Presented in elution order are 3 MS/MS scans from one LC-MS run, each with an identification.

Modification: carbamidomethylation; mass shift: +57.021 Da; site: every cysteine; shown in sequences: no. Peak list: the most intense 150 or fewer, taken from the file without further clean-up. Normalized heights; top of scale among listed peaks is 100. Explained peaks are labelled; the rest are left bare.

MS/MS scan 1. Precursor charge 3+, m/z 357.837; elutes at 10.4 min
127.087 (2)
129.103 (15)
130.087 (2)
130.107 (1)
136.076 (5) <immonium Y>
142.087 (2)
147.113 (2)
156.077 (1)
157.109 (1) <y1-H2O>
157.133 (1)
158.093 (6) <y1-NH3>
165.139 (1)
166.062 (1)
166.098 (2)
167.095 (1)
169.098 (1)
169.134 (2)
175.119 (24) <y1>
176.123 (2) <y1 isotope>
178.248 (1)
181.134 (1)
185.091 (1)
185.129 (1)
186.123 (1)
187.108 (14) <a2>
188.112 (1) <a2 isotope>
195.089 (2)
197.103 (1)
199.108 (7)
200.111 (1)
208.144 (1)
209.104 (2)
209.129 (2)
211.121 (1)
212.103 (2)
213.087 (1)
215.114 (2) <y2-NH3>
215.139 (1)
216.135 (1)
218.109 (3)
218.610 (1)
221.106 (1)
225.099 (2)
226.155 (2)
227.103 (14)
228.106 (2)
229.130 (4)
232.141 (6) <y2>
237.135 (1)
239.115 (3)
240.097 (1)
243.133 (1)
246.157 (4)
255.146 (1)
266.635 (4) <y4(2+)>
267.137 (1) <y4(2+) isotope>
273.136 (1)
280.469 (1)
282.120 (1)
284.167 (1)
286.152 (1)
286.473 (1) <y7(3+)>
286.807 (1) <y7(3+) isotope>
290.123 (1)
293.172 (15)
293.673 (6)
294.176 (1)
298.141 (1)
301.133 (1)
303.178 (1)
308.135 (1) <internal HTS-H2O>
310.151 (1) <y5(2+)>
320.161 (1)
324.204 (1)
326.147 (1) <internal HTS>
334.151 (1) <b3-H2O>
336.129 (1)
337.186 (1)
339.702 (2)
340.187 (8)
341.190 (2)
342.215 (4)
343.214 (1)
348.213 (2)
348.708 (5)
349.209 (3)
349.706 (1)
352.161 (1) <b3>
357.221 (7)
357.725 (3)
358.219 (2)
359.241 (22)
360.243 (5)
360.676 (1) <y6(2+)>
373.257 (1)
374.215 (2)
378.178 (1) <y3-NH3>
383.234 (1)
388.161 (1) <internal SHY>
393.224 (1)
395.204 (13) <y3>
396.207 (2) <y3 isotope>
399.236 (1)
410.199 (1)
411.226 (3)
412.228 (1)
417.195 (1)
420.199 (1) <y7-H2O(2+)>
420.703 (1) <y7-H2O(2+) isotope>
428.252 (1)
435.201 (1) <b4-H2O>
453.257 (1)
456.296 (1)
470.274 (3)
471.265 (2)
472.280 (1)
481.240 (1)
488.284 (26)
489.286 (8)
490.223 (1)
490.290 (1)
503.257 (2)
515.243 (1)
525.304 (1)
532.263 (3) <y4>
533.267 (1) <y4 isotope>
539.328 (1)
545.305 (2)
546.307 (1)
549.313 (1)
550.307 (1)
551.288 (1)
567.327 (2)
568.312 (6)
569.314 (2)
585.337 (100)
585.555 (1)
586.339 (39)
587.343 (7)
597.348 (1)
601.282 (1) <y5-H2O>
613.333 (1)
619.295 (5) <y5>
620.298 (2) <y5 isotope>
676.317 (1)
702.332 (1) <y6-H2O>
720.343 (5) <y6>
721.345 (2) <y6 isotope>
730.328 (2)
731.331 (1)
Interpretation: DVHTSHYGR
Confidence in the match: high
Close rivals: nothing close
Calculated mass: 1070.4894 Da; Backbone bonds with an ion: 7 of 8

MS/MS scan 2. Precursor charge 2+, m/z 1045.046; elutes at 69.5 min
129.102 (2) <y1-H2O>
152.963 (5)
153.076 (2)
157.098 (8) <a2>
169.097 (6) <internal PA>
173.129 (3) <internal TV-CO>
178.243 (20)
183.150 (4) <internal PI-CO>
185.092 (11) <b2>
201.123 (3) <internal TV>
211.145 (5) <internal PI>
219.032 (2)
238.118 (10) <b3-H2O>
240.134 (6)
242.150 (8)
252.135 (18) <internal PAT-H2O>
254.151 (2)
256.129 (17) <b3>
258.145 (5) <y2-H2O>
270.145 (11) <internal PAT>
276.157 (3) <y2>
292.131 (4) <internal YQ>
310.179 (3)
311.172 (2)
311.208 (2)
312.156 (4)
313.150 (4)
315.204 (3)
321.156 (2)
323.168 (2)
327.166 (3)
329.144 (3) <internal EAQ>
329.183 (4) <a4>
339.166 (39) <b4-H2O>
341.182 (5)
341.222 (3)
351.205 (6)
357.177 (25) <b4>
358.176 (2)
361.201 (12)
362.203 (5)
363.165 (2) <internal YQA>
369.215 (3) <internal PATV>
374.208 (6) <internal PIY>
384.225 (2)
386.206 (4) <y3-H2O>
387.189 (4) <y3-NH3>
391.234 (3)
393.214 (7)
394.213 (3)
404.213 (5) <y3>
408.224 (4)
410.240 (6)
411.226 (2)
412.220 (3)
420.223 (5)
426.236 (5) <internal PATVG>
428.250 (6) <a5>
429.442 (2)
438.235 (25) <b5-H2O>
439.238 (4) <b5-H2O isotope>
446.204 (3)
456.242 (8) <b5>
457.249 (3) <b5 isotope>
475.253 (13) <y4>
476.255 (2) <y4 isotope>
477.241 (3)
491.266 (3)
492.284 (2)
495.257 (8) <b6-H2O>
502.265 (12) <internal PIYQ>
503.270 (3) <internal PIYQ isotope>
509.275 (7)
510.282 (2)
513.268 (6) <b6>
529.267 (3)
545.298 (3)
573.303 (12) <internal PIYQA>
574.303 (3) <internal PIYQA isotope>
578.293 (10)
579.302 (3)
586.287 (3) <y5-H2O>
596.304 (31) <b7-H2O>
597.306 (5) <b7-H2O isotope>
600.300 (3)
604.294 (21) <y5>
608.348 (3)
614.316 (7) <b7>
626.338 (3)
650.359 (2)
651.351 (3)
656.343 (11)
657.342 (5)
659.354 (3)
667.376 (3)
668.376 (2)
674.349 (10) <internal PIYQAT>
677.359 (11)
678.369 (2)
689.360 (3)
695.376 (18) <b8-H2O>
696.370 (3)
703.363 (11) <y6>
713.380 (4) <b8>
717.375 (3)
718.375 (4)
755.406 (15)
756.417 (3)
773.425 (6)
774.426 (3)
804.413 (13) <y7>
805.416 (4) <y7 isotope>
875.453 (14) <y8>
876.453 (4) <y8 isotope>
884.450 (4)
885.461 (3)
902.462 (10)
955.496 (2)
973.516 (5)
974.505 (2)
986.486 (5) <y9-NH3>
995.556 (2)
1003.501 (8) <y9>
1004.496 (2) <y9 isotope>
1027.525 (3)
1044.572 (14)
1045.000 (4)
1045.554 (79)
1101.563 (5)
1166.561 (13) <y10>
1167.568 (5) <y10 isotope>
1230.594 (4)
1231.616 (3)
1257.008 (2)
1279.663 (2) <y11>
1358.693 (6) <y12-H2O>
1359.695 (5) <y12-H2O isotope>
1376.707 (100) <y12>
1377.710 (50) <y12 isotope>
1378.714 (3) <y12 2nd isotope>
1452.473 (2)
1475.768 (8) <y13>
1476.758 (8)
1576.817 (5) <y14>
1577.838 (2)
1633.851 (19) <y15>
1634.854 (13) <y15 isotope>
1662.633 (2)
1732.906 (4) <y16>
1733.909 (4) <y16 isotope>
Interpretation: SPATVGTVPIYQATVEAQEK
Confidence in the match: high
Close rivals: nothing close
Calculated mass: 2088.0739 Da; Backbone bonds with an ion: 17 of 19

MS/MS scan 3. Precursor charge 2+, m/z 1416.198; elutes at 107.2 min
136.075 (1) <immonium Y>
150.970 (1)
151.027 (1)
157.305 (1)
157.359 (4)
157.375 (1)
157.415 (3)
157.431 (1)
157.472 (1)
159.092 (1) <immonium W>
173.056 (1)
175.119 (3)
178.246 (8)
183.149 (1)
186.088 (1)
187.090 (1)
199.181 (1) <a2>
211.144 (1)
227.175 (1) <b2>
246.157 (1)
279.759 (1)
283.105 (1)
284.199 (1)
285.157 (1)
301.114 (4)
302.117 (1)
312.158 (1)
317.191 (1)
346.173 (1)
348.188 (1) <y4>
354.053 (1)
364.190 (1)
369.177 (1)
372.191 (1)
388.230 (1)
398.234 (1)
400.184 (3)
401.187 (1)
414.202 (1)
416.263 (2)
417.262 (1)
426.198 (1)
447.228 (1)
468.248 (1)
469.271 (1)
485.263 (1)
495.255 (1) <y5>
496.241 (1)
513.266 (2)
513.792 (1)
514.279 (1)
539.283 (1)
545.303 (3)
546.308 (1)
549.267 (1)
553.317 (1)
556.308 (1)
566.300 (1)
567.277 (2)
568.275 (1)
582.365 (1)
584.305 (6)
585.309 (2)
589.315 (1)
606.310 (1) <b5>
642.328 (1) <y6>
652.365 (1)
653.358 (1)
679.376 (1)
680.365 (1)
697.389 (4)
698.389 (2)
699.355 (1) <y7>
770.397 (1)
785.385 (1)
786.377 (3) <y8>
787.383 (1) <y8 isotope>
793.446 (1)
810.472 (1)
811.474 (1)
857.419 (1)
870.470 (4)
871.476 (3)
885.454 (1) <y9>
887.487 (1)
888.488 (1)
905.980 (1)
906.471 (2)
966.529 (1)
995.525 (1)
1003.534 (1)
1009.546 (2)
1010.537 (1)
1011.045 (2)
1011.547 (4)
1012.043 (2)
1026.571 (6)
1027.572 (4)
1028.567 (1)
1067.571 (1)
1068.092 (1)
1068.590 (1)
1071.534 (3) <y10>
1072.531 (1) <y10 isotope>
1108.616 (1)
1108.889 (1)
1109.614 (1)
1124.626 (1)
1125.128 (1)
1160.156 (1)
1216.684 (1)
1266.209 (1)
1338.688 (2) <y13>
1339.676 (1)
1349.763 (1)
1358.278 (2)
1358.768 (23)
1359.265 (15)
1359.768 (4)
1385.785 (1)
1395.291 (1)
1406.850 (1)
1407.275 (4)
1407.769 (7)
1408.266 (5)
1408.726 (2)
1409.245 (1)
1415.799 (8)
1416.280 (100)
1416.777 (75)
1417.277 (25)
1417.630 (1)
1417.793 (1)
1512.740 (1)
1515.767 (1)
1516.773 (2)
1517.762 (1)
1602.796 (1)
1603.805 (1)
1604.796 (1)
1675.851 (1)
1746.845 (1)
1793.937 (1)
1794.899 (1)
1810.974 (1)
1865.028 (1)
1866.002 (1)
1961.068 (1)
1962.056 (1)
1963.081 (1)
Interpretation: ILESYLSNADATSQPAVWVSGFFGSGK
Confidence in the match: fairly high
Close rivals: nothing close
Calculated mass: 2830.3814 Da; Backbone bonds with an ion: 10 of 26

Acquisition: organism=Moorella thermoacetica ATCC 39073. Sample details: strain: ATCC 39073. Peptides were produced with trypsin as the protease. Setup: Orbitrap Fusion Lumos, HCD.